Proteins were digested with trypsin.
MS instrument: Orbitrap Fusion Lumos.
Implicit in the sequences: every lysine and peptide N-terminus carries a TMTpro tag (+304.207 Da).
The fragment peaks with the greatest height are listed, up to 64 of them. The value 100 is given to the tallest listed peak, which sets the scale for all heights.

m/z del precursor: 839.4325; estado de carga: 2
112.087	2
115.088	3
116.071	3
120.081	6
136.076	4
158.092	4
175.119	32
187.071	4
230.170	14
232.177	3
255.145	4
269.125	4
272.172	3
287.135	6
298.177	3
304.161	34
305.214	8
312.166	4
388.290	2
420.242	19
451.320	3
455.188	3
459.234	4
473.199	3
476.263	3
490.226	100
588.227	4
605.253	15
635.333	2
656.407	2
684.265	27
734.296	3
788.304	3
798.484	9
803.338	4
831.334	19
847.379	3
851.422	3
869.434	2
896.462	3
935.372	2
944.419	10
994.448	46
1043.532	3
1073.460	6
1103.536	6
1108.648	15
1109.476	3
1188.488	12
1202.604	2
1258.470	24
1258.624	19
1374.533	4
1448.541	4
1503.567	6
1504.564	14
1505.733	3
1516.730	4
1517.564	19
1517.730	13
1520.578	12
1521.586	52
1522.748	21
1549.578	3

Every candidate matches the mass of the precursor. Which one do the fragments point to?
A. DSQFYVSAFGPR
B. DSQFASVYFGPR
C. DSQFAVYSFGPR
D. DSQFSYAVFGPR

Candidate D. Matched ions (b and y): 9 for A, 9 for B, 9 for C and 11 for D.

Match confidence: 99%
Peak identities:
112.087: Imm-R-NH3
120.081: Imm-F
136.076: Imm-Y
158.092: y1-NH3
175.119: y1
255.145: y2-NH3
272.172: y2
305.214: intact tag
312.166: y3-NH3
420.242: b1
459.234: y4-NH3
476.263: y4
635.333: b3
851.422: b5-H2O
869.434: b5
896.462: y8
1043.532: y9
1103.536: b7
1202.604: b8
1258.624: y11